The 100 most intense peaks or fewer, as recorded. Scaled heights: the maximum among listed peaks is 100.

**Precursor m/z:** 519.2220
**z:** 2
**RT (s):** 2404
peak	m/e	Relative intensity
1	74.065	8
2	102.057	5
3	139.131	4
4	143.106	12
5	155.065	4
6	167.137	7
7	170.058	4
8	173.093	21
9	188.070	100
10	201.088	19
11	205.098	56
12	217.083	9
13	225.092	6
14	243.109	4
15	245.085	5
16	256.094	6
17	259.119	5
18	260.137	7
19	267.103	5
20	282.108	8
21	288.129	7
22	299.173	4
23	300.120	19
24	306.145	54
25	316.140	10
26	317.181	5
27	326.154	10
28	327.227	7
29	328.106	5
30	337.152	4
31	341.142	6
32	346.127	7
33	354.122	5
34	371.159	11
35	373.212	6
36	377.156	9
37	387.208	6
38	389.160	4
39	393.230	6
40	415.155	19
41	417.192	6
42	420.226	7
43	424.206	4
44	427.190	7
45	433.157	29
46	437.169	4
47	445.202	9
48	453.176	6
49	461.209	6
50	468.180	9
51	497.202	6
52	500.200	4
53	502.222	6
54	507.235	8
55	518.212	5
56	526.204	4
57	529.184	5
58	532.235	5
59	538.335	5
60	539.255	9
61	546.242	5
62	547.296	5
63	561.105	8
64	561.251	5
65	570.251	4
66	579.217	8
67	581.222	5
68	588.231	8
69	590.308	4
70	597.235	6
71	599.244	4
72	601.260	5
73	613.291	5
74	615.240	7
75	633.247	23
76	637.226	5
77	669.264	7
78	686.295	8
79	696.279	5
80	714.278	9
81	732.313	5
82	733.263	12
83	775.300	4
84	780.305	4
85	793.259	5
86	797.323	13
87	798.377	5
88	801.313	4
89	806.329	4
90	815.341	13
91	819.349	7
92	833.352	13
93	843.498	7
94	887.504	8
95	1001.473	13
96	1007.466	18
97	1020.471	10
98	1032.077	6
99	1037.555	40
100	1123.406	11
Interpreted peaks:
mz,ion
205.098,y1 +W
306.145,y2 +T
201.088,b2 +AE
389.160,b4 +ST
633.247,b6 +ED
732.313,b7 +V
833.352,b8 +T
288.129,y2-H2O
387.208,y3-H2O
502.222,y4-H2O
819.349,y7-H2O
371.159,b4-H2O
500.200,b5-H2O
615.240,b6-H2O
815.341,b8-H2O
173.093,a2
346.127,int. TED
433.157,int. STED
102.057,imm E
First choice: AESTEDVTW (almost certain, 99%)
Formula: C44H64N10O19
Theoretical neutral mass: 1036.4349 Da
Error: -5.3 ppm
Explained intensity: 30%
Bond coverage: 5 of 8
Protein match: Fanconi anemia core complex-associated protein 20 (FAAP20, Q6NZ36)
Residues: 172-180
Protein's organism: Homo sapiens
Residues the ladder does not order: A1-E2, S3-T4, E5-D6

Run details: The sample is from Homo sapiens. A protease was not used on the sample before the peptides were measured. The instrument used was TripleTOF 5600.